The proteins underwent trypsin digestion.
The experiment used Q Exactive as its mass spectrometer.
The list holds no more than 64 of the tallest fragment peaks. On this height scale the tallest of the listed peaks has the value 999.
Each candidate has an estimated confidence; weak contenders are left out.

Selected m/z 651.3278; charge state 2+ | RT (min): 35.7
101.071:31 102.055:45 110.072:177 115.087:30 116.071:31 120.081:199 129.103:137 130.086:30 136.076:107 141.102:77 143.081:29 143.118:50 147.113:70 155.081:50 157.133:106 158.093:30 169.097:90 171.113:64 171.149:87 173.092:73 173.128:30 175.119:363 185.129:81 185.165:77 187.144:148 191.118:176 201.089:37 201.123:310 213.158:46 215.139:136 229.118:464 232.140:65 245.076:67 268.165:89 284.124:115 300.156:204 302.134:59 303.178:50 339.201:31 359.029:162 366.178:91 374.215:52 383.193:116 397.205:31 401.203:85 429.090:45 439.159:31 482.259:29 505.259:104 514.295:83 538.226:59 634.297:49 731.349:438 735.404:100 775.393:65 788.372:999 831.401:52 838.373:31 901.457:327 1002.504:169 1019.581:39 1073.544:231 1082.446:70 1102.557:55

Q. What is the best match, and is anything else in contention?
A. VEATLGPEMAAGR (prob. 0.99)

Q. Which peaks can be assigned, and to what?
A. [(102.055, "immonium E"), (115.087, "internal AA-28"), (143.081, "internal AA"), (143.118, "internal LG-28"), (155.081, "internal GP"), (158.093, "y1-17"), (171.113, "internal LG"), (173.092, "internal AT"), (175.119, "y1"), (187.144, "internal TL-28"), (201.089, "internal EA"), (201.123, "a2"), (215.139, "internal TL"), (229.118, "b2"), (232.140, "y2"), (268.165, "internal LGP"), (284.124, "internal GPE"), (300.156, "b3"), (302.134, "internal EAT"), (303.178, "y3"), (366.178, "y7^2+"), (374.215, "y4"), (383.193, "b4-18"), (397.205, "internal LGPE"), (401.203, "b4"), (505.259, "y5"), (634.297, "y6"), (731.349, "y7"), (788.372, "y8"), (901.457, "y9"), (1002.504, "y10"), (1073.544, "y11")]

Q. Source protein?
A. Hydrogenase (FRAAL6718, Q0RB47), residues 359 to 371.

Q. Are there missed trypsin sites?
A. The peptide contains none.

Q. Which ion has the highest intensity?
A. m/z 788.372 is due to y8, that is, the last 8 residues (GPEMAAGR), charge 1+.

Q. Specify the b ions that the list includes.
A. b2, b3 and b4.